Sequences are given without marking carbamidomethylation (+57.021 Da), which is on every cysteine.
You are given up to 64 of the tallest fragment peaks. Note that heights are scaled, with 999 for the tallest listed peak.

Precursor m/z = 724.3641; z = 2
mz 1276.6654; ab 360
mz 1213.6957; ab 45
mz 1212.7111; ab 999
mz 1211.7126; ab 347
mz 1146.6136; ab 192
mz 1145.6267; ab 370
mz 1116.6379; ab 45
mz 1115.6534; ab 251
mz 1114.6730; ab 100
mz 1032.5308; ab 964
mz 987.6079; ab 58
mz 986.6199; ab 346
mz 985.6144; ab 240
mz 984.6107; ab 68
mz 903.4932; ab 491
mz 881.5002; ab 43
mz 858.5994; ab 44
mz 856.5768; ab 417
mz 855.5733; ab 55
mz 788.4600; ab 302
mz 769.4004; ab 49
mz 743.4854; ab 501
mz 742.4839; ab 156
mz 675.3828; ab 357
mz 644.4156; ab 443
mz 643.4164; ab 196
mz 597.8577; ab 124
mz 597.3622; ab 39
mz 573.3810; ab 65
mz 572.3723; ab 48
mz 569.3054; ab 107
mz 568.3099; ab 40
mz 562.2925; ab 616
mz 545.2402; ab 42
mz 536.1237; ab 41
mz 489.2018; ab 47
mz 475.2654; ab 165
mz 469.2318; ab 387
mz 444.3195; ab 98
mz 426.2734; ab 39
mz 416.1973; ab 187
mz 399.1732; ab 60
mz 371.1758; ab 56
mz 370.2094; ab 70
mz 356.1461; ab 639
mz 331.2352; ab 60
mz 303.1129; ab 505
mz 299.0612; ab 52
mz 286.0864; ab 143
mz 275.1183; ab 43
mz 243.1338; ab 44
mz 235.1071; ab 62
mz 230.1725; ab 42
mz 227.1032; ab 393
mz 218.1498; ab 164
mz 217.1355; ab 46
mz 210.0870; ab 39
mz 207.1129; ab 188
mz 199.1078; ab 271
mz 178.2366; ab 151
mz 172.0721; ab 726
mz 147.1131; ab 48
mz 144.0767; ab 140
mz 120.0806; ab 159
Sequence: (carb)-QMIEDLISSVNR
Probability: 0.85
Molecular formula: C59H102N18O22S; Calculated monoisotopic mass: 1446.7137 Da; Mass error: -0.0 ppm; Backbone bonds with an ion: 8 of 11
Marked peaks: 475.2654 -> y4, 562.2925 -> y5 +S, 675.3828 -> y6 +I, 788.4600 -> y7 +L, 903.4932 -> y8 +D, 1032.5308 -> y9 +E, 1145.6267 -> y10 +I, 1276.6654 -> y11 +M, 172.0721 -> b1 +(carb)-Q, 303.1129 -> b2 +M, 416.1973 -> b3 +I, 545.2402 -> b4 +E, 286.0864 -> b2-NH3, 399.1732 -> b3-NH3, 144.0767 -> a1, 275.1183 -> a2, 243.1338 -> int(IE), 489.2018 -> int(MIED)

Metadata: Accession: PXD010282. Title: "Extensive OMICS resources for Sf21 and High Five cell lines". Organisms in this study: Spodoptera frugiperda and Trichoplusia ni. Experimental condition: strain: High Five; material: cells; extract: tryptic peptides, high pH reversed-phase prefractionated; method: MaxQuant Andromeda peak list, HCD FTMS. Digestion was done with trypsin. Multiply charged fragments may be listed at their singly charged m/z, since the data were charge-deconvoluted.